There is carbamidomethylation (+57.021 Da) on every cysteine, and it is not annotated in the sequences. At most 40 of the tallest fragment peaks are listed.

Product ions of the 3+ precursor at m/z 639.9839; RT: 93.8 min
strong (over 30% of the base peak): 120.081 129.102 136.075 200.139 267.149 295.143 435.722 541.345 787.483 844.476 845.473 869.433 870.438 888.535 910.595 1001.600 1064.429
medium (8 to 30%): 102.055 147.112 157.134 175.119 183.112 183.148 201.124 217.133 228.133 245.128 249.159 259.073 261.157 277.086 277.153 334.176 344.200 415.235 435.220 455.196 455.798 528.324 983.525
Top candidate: NIPFVALVGENEMNENK, strong
Molecular formula: C83H132N22O28S; Monoisotopic mass: 1916.9302 Da; Backbone bonds with an ion: 4 of 16; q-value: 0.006; Protein match: Histidine--tRNA ligase (hisS, A0A3E4KQ39); Location: 413-429; Organism: Bacteroides intestinalis; Precursor neutral mass: 1916.930 Da
Labelled peaks: 102.055 imm(E), 120.081 imm(F), 129.102 y1-H2O, 147.112 y1, 200.139 a2, 228.133 b2, 261.157 y2, 1064.429 y9

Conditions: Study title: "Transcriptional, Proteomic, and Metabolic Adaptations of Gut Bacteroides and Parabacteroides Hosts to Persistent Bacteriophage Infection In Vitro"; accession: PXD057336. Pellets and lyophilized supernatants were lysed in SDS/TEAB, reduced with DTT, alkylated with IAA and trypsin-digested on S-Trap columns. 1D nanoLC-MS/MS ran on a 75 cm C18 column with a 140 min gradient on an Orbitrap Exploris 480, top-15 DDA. Proteins were digested with trypsin. The measurements used Orbitrap Exploris 480 as the mass spectrometer and HCD for fragmentation.